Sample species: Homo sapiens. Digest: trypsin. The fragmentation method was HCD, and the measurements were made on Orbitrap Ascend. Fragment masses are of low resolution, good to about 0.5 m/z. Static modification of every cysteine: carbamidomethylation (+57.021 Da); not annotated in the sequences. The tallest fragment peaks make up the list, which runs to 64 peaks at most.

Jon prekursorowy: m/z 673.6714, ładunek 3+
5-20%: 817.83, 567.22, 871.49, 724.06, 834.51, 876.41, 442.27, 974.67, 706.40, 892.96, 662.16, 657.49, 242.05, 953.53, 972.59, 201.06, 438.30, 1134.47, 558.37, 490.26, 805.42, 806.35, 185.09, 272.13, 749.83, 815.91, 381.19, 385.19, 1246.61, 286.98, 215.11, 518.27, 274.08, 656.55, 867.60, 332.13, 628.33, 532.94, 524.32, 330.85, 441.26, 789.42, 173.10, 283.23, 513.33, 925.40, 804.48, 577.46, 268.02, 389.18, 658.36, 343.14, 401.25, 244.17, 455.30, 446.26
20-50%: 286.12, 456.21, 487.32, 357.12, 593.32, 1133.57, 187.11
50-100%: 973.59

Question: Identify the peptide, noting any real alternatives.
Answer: LGDVGMAELCPGLLHPSSR[Label:13C(6)15N(4)]
Est. probability: 0.99

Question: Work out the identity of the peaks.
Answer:
y1 185.09
y2 272.13
b3 286.12
a4 357.12
b4 385.19
y4-H2O 438.30
b5 442.27
y4 456.21
y9²⁺ 487.32
y10-H2O²⁺ 558.37
y10²⁺ 567.22
y5 593.32
b13²⁺ 657.49
y6 706.40
y13²⁺ 724.06
y14²⁺ 789.42
y15²⁺ 817.83
y16²⁺ 867.60
y8 876.41
y17²⁺ 925.40
y18²⁺ 953.53
y9 973.59
y9 isotope 974.67
y10 1133.57
y10 isotope 1134.47
y11 1246.61